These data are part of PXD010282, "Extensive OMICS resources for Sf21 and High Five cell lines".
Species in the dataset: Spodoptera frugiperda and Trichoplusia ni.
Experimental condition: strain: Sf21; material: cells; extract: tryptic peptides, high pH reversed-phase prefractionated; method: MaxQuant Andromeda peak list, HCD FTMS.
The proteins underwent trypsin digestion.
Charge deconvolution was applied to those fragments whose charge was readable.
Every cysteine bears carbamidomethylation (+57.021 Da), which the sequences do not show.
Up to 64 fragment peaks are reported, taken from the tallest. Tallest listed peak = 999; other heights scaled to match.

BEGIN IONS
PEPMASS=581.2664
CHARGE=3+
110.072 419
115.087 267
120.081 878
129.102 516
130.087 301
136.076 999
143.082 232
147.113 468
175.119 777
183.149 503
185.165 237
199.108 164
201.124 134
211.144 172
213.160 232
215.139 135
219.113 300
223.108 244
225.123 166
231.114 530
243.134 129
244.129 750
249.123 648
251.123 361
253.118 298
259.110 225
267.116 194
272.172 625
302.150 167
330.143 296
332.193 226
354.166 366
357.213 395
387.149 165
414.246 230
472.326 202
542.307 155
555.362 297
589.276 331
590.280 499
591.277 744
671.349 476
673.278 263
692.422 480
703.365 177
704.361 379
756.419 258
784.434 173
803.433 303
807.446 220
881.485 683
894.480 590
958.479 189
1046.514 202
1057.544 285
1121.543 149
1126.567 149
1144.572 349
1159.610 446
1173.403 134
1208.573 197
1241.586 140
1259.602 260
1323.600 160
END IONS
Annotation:
ion	m/z
Imm-H	110.072
Imm-F	120.081
Imm-Y	136.076
y1	175.119
a2	249.123
b2-H2O	259.110
b3-H2O	330.143
y4	472.326
y5-CH4SO	555.362
y6-CH4SO	692.422
y6	756.419
y7-CH4SO	807.446
y8-CH4SO	894.480
y8	958.479
y9-CH4SO	1057.544
y9	1121.543
y10-CH4SO	1144.572
y10	1208.573
y11-CH4SO	1259.602
y11	1323.600
Candidates, best first: {"EFAADSYSDHM(ox)ALLR": "99%"}
Calculated monoisotopic mass: 1740.7777 Da | Precursor error: -0.2 ppm | Explained intensity: 36% | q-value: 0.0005 | Observed mass: 1740.777 Da